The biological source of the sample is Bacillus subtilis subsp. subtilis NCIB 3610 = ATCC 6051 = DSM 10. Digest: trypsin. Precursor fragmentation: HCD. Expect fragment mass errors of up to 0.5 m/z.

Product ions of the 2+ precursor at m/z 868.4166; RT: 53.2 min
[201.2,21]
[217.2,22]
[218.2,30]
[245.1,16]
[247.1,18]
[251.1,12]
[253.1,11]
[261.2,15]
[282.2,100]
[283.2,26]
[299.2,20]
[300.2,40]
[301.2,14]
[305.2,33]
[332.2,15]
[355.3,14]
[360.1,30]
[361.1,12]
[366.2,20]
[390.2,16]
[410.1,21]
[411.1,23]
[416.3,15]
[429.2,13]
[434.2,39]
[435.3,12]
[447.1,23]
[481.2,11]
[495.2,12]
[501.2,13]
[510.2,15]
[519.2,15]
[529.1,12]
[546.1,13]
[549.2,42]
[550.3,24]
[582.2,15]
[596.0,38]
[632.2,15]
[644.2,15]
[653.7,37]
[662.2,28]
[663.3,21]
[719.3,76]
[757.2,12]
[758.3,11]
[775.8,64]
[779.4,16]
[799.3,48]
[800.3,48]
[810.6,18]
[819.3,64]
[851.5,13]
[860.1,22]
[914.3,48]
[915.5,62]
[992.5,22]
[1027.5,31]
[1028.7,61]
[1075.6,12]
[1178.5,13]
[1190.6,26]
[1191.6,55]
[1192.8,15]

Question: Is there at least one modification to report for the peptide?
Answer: Nope.

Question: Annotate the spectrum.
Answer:
y2	218.2
y3	305.2
y4	434.2
y5	549.2
y6	662.2
y7	799.3
y8	914.3
y9	1027.5
y10	1190.6
y10(2+)	596.0
y11(2+)	653.7
y12(2+)	719.3
y13(2+)	775.8
y14(2+)	819.3
b3	300.2
b5	546.1
y2-17	201.2
b3-18	282.2
y4 13C	435.3

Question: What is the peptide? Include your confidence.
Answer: VSIMDYLDHIDESAK [99%]

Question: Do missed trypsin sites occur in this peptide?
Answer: No missed sites.